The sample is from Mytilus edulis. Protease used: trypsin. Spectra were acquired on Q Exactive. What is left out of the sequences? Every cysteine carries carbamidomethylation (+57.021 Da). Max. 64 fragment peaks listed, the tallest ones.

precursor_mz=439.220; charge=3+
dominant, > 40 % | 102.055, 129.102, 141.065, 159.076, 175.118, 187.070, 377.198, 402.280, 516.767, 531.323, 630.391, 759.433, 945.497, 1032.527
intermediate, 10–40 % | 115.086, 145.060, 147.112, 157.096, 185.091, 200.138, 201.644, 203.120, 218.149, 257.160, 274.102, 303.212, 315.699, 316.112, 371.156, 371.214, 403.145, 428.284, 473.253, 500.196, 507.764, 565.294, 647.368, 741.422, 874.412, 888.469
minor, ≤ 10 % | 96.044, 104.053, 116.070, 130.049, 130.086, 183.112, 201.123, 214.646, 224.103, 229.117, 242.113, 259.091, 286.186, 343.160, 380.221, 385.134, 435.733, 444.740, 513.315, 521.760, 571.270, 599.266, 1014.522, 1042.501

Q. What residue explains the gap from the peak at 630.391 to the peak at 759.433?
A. Difference 129.042, in line with glutamate (E) (residue mass 129.043).

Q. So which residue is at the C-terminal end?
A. Arginine, symbol R.

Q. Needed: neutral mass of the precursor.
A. 1314.638 Da [(m/z − 1.00728) × 3].

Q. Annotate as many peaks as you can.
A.
y1+ +R	175.118
y2+ +K	303.212
y3+ +V	402.280
y3++	201.644
y4+ +E	531.323
y5+ +V	630.391
y5++	315.699
y6+ +E	759.433
y6++	380.221
y7+ +E	888.469
y7++	444.740
y8+ +G	945.497
y8++	473.253
y9+ +S	1032.527
y9++	516.767
y10++ +P	565.294
y10+++	377.198
b2+ +AD	187.070
b4+ +PS	371.156
b11++	571.270
y2-NH3+	286.186
y4-H2O+	513.315
y4-H2O++	257.160
y6-H2O+	741.422
y6-H2O++	371.214
y7-H2O++	435.733
y9-H2O+	1014.522
y9-H2O++	507.764
a2+	159.076
a4+	343.160
int(SG)	145.060
int(PS-CO)	157.096
int(PS)	185.091
int(EV-CO)	201.123
int(PSG-H2O)	224.103
int(EV)	229.117
int(PSG)	242.113
int(EE)	259.091
int(SGE)	274.102
int(GEE)	316.112
int(SGEE)	403.145
int(PSGEE)	500.196
int(PSGEEV)	599.266
immonium E	102.055

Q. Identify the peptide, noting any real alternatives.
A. ADPSGEEVEVKR
Match confidence: 99%